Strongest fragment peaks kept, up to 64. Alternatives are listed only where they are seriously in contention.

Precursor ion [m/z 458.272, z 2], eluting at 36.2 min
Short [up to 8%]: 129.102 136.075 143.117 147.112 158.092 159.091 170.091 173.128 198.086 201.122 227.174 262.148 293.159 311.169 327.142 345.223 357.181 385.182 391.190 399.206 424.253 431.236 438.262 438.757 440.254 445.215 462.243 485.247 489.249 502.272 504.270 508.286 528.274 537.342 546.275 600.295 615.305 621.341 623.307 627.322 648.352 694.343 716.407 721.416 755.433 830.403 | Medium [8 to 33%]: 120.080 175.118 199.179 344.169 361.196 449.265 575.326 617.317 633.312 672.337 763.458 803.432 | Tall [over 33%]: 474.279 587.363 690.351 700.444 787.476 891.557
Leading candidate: QSLLIWR
How sure: 99%
Mods: none
Monoisotopic mass: 914.5338 Da
Bonds covered: 6 of 6
Source protein: Anaphase-promoting complex subunit 4 WD40 domain-containing protein (PPAR00522_LOCUS3386, A0A7S0UR52)
Location: 168-174
Fragment ions: 158.092 y1-NH3 | 159.091 W immonium | 173.128 internal-SL-CO | 175.118 y1 | 198.086 b2-H2O | 199.179 internal-LL-CO | 201.122 internal-SL | 227.174 internal-LL | 311.169 b3-H2O | 344.169 y2-NH3 | 361.196 y2 | 424.253 b4-H2O | 449.265 precursor-H2O^2+ | 474.279 y3 | 587.363 y4 | 700.444 y5 | 787.476 y6

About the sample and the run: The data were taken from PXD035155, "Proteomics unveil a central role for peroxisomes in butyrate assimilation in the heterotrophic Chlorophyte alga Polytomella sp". The sample material stems from Polytomella sp. SAG 198.80. Sample conditions: strain: SAG 198.80; material: cells; medium: HAP medium with acetate (1 gC/L); time: exponential growth phase. Digestion enzyme: trypsin. The spectra were recorded on Q Exactive HF.